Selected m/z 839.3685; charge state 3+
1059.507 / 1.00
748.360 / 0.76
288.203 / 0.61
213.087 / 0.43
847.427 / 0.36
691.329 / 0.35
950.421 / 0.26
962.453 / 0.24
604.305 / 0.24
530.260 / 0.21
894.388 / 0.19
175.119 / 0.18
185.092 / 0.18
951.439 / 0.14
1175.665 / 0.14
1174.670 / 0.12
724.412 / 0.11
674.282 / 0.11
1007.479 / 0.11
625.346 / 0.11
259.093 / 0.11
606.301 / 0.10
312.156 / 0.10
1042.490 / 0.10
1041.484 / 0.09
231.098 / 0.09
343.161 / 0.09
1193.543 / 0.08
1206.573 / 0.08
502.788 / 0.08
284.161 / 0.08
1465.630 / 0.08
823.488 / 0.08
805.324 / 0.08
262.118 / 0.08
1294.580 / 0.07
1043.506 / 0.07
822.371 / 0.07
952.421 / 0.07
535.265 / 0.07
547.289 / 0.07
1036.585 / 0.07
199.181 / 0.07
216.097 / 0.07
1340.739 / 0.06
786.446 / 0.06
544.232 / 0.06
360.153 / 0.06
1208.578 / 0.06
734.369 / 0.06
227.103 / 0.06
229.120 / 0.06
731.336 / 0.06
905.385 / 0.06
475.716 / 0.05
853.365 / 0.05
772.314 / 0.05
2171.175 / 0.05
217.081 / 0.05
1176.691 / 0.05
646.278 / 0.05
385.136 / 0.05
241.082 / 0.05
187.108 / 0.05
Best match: FNSENVMTEEEFPDVGSGGSDLR
Match probability: 99%
Modified residues: none
Precursor mass error: +1.1 ppm
Matched intensity: 61%
Backbone bonds with an ion: 10 of 22
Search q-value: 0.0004
Stretches of unproven order: F1-N2, S3-E11, G16-S17, G19-D21
Peak assignments:
- y(1)+, 175.119
- int(PD-CO), 185.092
- int(PD), 213.087
- int(SE), 217.081
- int(DL), 229.120
- int(TE), 231.098
- int(EE-H2O), 241.082
- int(EE), 259.093
- b(2)+, 262.118
- y(2)+, 288.203
- int(PDV), 312.156
- int(ENV), 343.161
- int(FPD), 360.153
- y(11)++, 530.260
- y(5)+, 547.289
- y(6)+, 604.305
- b(6)-NH3+, 674.282
- y(8)-NH3+, 731.336
- y(8)+, 748.360
- b(7)-NH3+, 805.324
- y(9)+, 847.427
- b(8)-H2O+, 905.385
- y(10)+, 962.453
- y(11)-NH3+, 1042.490
- y(11)+, 1059.507
- y(12)+, 1206.573

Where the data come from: The runs appear to be proteomic (1 µg total) injections of what may be sand samples, possibly extracted with acetic acid. They fall into two groups (e1 and e2) with three runs each. Protease: trypsin. The technique used to fragment the peptides was HCD.